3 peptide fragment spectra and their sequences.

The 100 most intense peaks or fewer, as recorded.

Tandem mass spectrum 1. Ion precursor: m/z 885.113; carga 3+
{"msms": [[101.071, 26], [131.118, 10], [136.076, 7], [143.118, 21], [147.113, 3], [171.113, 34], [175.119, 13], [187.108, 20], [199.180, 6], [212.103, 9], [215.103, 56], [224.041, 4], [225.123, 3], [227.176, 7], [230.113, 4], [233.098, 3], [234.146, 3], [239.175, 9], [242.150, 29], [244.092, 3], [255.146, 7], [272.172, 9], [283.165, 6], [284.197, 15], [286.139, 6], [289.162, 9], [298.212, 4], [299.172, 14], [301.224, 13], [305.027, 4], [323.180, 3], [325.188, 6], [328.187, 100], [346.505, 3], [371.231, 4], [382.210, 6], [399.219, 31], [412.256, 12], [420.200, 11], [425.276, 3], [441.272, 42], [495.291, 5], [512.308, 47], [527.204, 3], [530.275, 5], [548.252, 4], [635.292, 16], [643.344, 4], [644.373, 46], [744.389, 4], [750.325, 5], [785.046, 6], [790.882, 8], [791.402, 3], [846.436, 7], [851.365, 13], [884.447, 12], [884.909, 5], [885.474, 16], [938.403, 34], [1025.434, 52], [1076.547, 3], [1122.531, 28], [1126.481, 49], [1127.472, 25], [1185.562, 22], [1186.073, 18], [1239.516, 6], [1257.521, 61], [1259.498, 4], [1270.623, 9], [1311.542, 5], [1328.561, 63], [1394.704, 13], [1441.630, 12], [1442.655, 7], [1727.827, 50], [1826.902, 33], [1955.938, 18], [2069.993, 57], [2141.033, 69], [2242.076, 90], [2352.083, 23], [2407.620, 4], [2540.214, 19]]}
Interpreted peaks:
175.119: y1
272.172: y2
644.373: y6
846.436: y8
1394.704: y12
790.882: y14^2
1727.827: y15
1826.902: y16
1955.938: y17
2069.993: y18
2141.033: y19
2242.076: y20
1185.562: y21^2
1270.623: y23^2
171.113: b2
284.197: b3
412.256: b4
255.146: y2-NH3
495.291: b5-H2O
143.118: a2
299.172: int GLQ
101.071: Q immonium
136.076: Y immonium
1186.073: y21^2 iso1
Proposed sequence: IGLQTANEVFADRTYQSDGTLTPR [99%]
Modifications: none
Intensity explained: 39%
Protein: 5-oxoprolinase subunit A (pxpA, P42963)
Neutral mass: 2652.317 Da

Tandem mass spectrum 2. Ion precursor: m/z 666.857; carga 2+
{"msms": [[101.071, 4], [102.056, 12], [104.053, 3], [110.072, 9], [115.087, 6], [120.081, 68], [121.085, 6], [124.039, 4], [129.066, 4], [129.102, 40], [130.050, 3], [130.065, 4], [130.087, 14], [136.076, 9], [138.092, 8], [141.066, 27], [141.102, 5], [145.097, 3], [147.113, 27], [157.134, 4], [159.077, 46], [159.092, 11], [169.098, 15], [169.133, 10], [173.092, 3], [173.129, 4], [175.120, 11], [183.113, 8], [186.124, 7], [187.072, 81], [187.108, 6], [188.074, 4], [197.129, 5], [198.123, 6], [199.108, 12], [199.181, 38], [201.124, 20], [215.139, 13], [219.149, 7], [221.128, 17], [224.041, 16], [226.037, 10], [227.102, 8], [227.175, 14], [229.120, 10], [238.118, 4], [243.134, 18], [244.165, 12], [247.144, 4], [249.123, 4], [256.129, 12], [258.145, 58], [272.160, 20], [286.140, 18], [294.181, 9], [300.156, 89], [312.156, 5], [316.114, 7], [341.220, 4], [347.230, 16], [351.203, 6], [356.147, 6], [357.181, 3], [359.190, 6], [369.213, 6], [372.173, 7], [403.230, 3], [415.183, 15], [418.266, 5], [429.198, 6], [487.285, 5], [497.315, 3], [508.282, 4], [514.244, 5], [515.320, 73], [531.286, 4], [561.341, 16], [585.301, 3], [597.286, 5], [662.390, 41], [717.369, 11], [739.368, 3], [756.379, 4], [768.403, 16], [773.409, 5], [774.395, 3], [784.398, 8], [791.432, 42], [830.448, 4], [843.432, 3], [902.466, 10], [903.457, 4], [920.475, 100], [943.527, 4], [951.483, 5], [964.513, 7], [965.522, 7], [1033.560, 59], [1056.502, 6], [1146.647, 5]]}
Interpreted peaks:
147.113: y1
347.230: y3
418.266: y4
515.320: y5
662.390: y6
791.432: y7
920.475: y8
1033.560: y9
1146.647: y10
187.072: b2
300.156: b3
129.102: y1-H2O
130.087: y1-NH3
902.466: y8-H2O
903.457: y8-NH3
508.282: y9-H2O^2
159.077: a2
272.160: a3
141.102: int PA-CO
169.098: int PA
173.129: int SL-CO
183.113: int SL-H2O
199.181: int II-CO
201.124: int SL
215.139: int EI-CO
227.175: int II
238.118: int PAS-H2O
243.134: int EI
256.129: int PAS
369.213: int PASL
102.056: E immonium
120.081: F immonium
121.085: F immonium iso1
188.074: b2 iso1
Proposed sequence: GEIIEEFPASLK [99%]
Modifications: none
Intensity explained: 64%
Protein: Adenylosuccinate synthetase (purA, P29726)
Neutral mass: 1331.699 Da

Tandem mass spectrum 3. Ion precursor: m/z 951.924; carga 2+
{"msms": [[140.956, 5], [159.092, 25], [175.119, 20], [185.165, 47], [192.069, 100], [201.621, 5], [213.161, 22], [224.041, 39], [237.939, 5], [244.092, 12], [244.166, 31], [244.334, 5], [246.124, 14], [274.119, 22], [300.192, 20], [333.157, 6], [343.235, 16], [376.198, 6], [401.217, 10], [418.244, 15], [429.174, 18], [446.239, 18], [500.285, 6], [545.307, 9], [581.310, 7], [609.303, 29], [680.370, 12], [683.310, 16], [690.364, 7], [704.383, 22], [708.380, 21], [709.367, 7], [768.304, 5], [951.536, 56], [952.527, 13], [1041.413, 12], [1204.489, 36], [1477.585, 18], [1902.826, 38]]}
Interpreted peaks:
175.119: y1
401.217: y3
704.383: y5
244.092: b2
429.174: b4
159.092: W immonium
Proposed sequence: DQNAWGPDAEDFRPER [90%]
Modifications: none
Intensity explained: 14%
Protein: Bifunctional cytochrome P450/NADPH--P450 reductase 2 (cypB, O08336)
Neutral mass: 1901.833 Da

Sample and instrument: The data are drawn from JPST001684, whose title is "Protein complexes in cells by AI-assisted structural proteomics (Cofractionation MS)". The sample material stems from Bacillus subtilis subsp. subtilis str. 168. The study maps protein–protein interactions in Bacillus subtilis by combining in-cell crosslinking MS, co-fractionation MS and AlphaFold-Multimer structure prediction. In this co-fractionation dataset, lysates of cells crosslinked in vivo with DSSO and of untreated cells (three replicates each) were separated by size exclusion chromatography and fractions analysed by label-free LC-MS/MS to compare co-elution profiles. Digestion: trypsin. Acquired on Q Exactive.